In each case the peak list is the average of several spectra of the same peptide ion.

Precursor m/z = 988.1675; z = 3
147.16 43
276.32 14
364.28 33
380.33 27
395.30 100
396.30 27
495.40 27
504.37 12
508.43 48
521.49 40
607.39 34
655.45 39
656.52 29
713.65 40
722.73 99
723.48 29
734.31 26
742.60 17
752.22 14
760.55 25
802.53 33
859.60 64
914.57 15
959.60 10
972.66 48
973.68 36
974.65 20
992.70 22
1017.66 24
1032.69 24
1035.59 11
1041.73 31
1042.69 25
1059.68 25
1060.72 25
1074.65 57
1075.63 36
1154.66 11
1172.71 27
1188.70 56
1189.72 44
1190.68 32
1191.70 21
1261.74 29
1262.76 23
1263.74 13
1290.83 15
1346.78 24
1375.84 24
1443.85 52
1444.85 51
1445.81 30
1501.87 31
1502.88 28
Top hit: LLHNQPGVLSMANSGPGTNGSQFFITFK
Conf.: high, 99%
Mods: none
Explained intensity: 62%
Identified fragments:
m/z 147.16: y1
m/z 276.32: y2-18
m/z 364.28: b3
m/z 395.30: y3
m/z 396.30: y3 M+1
m/z 508.43: y4
m/z 655.45: y5
m/z 760.55: b7 or b15^2
m/z 802.53: y6
m/z 859.60: b8
m/z 972.66: b9
m/z 1017.66: y8
m/z 1041.73: b10-18
m/z 1042.69: b10-18 M+1
m/z 1059.68: b10
m/z 1074.65: y9
m/z 1075.63: y9 M+1
m/z 1154.66: b23^2
m/z 1172.71: b11-18
m/z 1188.70: y10
m/z 1189.72: y10 M+1
m/z 1261.74: b12
m/z 1262.76: b12 M+1
m/z 1346.78: y12
m/z 1375.84: b13
m/z 1443.85: y13
m/z 1444.85: y13 M+1
m/z 1501.87: b15-18
m/z 1502.88: b15-18 M+1

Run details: Species sampled: Zea mays. Fragmentation method: HCD. Fragment m/z values are accurate only to about 0.5.